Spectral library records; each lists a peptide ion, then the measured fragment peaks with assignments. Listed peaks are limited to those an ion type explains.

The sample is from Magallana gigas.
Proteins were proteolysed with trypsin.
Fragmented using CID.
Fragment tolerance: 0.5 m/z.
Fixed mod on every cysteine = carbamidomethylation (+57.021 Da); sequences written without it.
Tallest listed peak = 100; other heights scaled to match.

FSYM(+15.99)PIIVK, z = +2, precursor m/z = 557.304
peak 235.09 / 10 <b2+>
peak 380.22 / 9 <b3-H2O+>
peak 440.45 / 92 <y7++>
peak 545.27 / 36 <b4+>
peak 546.12 / 8 <b4+ 13C>
peak 548.07 / 100 <precursor-H2O++>
peak 569.43 / 64 <y5+>
peak 570.42 / 18 <y5+ 13C>
peak 716.48 / 34 <y6+>
peak 868.46 / 9 <b7+>
peak 879.49 / 41 <y7+>
peak 880.52 / 15 <y7+ 13C>
peak 966.55 / 10 <y8+>
peak 967.48 / 15 <b8+>
Match probability: 0.99

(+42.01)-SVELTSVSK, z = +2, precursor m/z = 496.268
peak 358.27 / 12 <b3+>
peak 420.35 / 20 <y4+>
peak 431.85 / 24 <y8++>
peak 471.29 / 24 <b4+>
peak 487.03 / 100 <precursor-H2O++>
peak 521.27 / 35 <y5+>
peak 572.35 / 27 <b5+>
peak 634.52 / 29 <y6+>
peak 740.44 / 10 <b7-H2O+>
peak 763.53 / 15 <y7+>
peak 845.47 / 9 <b8+>
Match probability: 0.99

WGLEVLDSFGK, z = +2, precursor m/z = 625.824
peak 227.05 / 9 <b2-NH3+>
peak 244.13 / 20 <b2+>
peak 357.25 / 17 <b3+>
peak 438.26 / 34 <y4+>
peak 486.21 / 22 <b4+>
peak 553.17 / 66 <y5+>
peak 554.25 / 17 <y5+ 13C>
peak 585.30 / 24 <b5+>
peak 586.29 / 12 <b5+ 13C>
peak 617.08 / 82 <precursor-H2O++>
peak 666.30 / 100 <y6+>
peak 667.34 / 30 <y6+ 13C>
peak 698.39 / 12 <b6+>
peak 765.38 / 70 <y7+>
peak 766.47 / 30 <y7+ 13C>
peak 813.43 / 14 <b7+>
peak 894.42 / 60 <y8+>
peak 895.47 / 25 <y8+ 13C>
peak 1007.47 / 26 <y9+>
peak 1008.48 / 14 <y9+ 13C>
peak 1064.48 / 19 <y10+>
peak 1065.50 / 12 <y10+ 13C>
Match probability: 0.99

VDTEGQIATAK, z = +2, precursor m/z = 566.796
peak 215.12 / 3 <b2+>
peak 218.12 / 4 <y2+>
peak 319.29 / 5 <y3+>
peak 390.36 / 4 <y4+>
peak 427.31 / 3 <b4-H2O+>
peak 459.89 / 14 <y9++>
peak 503.30 / 3 <y5+>
peak 508.49 / 9 <y10-H2O++>
peak 557.92 / 100 <precursor-H2O++>
peak 688.44 / 12 <y7+>
peak 689.42 / 5 <y7+ 13C>
peak 743.36 / 3 <b7+>
peak 814.46 / 4 <b8+>
peak 817.51 / 4 <y8+>
peak 918.46 / 10 <y9+>
peak 919.45 / 4 <y9+ 13C>
Match probability: 0.99